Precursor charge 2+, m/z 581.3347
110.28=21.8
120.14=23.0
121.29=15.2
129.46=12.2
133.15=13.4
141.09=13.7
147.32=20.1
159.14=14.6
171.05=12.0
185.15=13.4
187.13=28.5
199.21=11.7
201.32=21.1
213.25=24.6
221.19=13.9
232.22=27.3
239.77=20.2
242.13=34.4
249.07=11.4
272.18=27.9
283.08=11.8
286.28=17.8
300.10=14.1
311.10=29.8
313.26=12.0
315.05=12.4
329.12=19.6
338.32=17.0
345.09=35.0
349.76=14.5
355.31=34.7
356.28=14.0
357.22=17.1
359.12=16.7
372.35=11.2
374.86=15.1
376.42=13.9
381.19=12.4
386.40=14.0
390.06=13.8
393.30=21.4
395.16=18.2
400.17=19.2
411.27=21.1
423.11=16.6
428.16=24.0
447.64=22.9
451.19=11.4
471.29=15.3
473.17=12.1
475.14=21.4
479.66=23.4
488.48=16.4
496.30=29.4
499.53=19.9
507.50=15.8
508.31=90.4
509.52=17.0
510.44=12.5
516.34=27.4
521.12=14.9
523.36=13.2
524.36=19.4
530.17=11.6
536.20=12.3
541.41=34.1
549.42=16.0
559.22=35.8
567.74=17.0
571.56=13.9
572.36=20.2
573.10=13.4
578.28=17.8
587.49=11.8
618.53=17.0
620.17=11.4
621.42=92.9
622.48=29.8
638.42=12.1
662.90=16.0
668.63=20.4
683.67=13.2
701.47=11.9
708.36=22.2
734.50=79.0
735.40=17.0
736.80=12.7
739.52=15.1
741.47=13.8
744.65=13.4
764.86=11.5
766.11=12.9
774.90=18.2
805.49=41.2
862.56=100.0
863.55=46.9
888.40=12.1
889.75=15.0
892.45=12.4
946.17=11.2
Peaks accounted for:
mz,ion
232.22,y2 +GR
345.09,y3 +I
508.31,y4 +Y
621.42,y5 +L
734.50,y6 +L
805.49,y7 +A
862.56,y8 +G
187.13,b2 +AD
300.10,b3 +L
357.22,b4 +G
428.16,b5 +A
541.41,b6 +L
523.36,b6-H2O
159.14,a2
272.18,a3
572.36,p-H2O²⁺
622.48,y5+i
735.40,y6+i
863.55,y8+i
First choice: ADLGALLYIGR
Chance of being right: 99%
Molecular formula: C53H88N14O15 | Theoretical neutral mass: 1160.6554 Da | Share of listed intensity explained: 36% | Cleavages seen: 8 of 10 | Neutral mass: 1160.655 Da | Order not fixed by the main ion series: A1-D2, G10-R11

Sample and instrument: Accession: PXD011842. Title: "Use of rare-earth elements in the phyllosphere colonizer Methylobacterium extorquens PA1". The sample originates from Methylorubrum extorquens PA1. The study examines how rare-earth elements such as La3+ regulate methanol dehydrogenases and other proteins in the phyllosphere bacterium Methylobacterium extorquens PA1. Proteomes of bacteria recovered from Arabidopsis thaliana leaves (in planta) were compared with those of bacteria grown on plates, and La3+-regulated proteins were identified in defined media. The sample: strain: PA1; material: bacterial cells. Proteins were proteolysed with trypsin. Acquisition details: instrument Orbitrap Fusion, fragmentation HCD. The fragment scans are low resolution (about ±0.5 m/z).